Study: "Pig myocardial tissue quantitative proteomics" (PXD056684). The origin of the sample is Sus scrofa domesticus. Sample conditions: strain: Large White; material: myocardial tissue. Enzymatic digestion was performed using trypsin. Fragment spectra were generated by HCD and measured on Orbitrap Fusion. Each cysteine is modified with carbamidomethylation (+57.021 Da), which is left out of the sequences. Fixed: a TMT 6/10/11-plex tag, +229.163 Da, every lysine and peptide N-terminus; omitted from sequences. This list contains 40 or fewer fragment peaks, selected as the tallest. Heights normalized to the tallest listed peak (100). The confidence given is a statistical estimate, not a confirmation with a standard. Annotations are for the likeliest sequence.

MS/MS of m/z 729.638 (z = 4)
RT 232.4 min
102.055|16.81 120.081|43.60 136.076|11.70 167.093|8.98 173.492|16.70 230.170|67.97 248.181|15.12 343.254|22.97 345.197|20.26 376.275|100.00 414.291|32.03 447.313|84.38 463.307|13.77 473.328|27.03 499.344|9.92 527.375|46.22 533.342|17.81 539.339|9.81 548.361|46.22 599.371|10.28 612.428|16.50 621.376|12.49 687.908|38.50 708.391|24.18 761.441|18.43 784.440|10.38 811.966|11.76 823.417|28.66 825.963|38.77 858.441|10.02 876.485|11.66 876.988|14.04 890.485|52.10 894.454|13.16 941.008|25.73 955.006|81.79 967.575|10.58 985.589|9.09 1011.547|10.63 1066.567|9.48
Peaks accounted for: [(376.275, "y(1) +K"), (447.313, "y(2) +A"), (548.361, "y(3) +T"), (708.391, "y(4) +C"), (823.417, "y(5) +D"), (894.454, "y(6) +A"), (858.441, "y(20)(3+)"), (343.254, "b(1) +L"), (414.291, "b(2) +A"), (527.375, "b(3) +L"), (533.342, "b(7)(2+)"), (687.908, "b(10)(2+) +PPD"), (761.441, "b(11)(2+) +F"), (825.963, "b(12)(2+) +E"), (890.485, "b(13)(2+) +E"), (955.006, "b(14)(2+) +E"), (1011.547, "b(15)(2+) +L"), (102.055, "imm(E)"), (120.081, "imm(F)"), (230.170, "whole tag")]
Top candidate: LALPVWRPPDFEEELADCTAK, 99%
PTMs: only the fixed ones; Monoisotopic mass: 2914.5305 Da; Explained intensity: 74%; Cleavages seen: 15 of 20; Residues the ladder does not order: P4-R7, P8-D10